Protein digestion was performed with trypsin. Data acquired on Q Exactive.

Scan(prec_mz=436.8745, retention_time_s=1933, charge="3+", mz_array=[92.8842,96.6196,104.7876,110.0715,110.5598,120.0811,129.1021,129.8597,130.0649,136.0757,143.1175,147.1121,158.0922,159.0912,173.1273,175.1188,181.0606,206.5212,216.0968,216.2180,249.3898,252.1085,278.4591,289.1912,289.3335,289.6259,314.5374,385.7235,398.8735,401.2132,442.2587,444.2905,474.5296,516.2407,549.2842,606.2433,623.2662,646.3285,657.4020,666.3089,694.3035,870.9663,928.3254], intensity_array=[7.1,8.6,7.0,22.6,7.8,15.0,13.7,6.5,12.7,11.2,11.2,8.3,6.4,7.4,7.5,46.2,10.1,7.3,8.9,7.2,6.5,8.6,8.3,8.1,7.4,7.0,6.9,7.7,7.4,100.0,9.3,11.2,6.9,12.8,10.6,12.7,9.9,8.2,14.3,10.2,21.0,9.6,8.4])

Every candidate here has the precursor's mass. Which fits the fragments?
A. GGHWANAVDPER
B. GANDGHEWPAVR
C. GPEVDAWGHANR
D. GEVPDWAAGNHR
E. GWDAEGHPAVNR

Candidate A. b and y ions matched to peaks: 6 for A, 1 for B, 1 for C, 1 for D and 1 for E.

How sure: confident, 99%
Peak labels: 110.0715: immonium H; 158.0922: y1-NH3; 159.0912: immonium W; 175.1188: y1; 252.1085: b3; 401.2132: y3; 516.2407: y4; 606.2433: b6-NH3; 623.2662: b6; 666.3089: a7; 694.3035: b7